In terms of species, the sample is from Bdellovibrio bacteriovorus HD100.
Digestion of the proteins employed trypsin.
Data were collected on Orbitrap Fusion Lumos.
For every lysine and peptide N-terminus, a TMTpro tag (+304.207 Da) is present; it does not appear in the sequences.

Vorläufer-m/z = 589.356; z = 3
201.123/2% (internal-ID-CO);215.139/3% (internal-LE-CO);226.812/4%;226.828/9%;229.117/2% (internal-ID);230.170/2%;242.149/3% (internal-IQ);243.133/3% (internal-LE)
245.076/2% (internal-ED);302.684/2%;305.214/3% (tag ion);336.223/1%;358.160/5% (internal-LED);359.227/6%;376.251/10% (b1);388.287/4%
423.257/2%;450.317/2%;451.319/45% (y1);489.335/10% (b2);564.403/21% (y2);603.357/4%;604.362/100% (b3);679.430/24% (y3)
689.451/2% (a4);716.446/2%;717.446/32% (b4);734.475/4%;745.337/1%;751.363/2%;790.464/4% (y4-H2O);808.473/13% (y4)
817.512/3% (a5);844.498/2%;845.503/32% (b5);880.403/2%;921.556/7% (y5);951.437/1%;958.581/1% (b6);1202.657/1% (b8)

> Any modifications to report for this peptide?
Modifications to report: none.

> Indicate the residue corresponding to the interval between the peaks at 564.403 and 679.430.
Peak-to-peak difference 115.027; matches aspartate (D), residue mass 115.027.

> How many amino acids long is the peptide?
10 residues.

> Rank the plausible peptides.
- AIDIQLEDLK - high, 99%

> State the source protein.
Phosphate-specific transport system accessory protein PhoU (phoU, Q6MP49), residues 7 to 16.

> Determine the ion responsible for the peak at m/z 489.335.
That's b2 at m/z 489.335, in other words the first 2 residues (AI), charge 1+.

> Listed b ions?
b1, b2, b3, b4, b5, b6 and b8.